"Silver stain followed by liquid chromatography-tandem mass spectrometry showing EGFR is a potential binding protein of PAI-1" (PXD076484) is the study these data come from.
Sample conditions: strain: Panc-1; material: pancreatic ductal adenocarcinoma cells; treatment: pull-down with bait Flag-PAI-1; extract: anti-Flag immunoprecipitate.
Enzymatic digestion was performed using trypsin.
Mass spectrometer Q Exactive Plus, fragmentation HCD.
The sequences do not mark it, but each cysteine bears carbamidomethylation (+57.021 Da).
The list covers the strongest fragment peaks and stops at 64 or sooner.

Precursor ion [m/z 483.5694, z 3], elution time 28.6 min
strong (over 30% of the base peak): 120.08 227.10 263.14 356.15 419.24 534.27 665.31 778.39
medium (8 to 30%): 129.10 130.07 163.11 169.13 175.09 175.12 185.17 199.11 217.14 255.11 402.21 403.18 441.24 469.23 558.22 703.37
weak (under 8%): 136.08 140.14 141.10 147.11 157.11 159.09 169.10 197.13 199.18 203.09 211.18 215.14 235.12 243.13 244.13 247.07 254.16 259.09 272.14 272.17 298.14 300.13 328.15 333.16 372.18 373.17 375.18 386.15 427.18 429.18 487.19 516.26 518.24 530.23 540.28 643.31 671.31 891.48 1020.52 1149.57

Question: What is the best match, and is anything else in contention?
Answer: MAPEEIIMDRPF 99%

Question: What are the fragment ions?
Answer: 263.14 -> y2; 419.24 -> y3; 534.27 -> y4; 665.31 -> y5; 333.16 -> y5^2; 778.39 -> y6; 891.48 -> y7; 1020.52 -> y8; 1149.57 -> y9; 203.09 -> b2; 429.18 -> b4; 558.22 -> b5; 671.31 -> b6; 402.21 -> y3-NH3; 516.26 -> y4-H2O; 175.09 -> a2; 530.23 -> a5; 643.31 -> a6; 141.10 -> int(AP-CO); 169.10 -> int(AP); 199.11 -> int(PE-CO); 215.14 -> int(EI-CO); 227.10 -> int(PE); 243.13 -> int(EI); 247.07 -> int(MD); 254.16 -> int(RP); 259.09 -> int(EE); 272.14 -> int(DR); 298.14 -> int(APE); 356.15 -> int(PEE); 372.18 -> int(EEI); 403.18 -> int(MDR); 427.18 -> int(APEE); 469.23 -> int(PEEI); 120.08 -> immonium F

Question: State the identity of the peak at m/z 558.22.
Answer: m/z 558.22 is labelled b5, which refers to the first 5 residues (MAPEE), charge 1+.

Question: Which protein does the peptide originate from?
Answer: Plasminogen activator inhibitor 1 (SERPINE1, P05121), residues 370 to 381.